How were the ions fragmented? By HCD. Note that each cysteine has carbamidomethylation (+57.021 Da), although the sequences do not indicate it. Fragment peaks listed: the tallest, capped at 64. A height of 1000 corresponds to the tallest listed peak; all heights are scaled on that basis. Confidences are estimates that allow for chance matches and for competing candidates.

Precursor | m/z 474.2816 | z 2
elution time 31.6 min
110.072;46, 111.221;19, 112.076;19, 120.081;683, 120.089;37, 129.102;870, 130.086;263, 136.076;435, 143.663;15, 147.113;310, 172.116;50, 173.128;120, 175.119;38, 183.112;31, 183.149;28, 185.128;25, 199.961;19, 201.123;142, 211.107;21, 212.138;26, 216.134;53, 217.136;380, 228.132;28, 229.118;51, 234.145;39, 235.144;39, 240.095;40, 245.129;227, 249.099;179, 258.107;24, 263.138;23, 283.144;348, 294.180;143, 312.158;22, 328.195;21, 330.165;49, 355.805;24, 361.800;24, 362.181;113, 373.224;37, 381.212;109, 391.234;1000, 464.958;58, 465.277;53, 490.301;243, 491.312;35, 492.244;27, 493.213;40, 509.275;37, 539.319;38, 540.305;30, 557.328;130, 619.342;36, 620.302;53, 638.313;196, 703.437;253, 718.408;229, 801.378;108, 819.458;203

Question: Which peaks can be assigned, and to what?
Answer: 391.234 (y3), 129.102 (y1-H2O), 120.081 (imm(F)), 147.113 (y1), 130.086 (y1-NH3), 490.301 (y4), 718.408 (y6), 245.129 (PF internal), 819.458 (y7), 294.180 (y2), 201.123 (TV internal), 557.328 (b5), 173.128 (TV-CO internal), 465.277 (precursor-H2O^2), 229.118 (VE internal), 330.165 (TVE internal), 539.319 (b5-H2O), 373.224 (y3-H2O), 619.342 (y5), 183.112 (TV-H2O internal), 540.305 (b5-NH3), 212.138 (b2-H2O), 211.107 (VE-H2O internal)

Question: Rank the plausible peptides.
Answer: KTVEVPFK (prob. 0.99)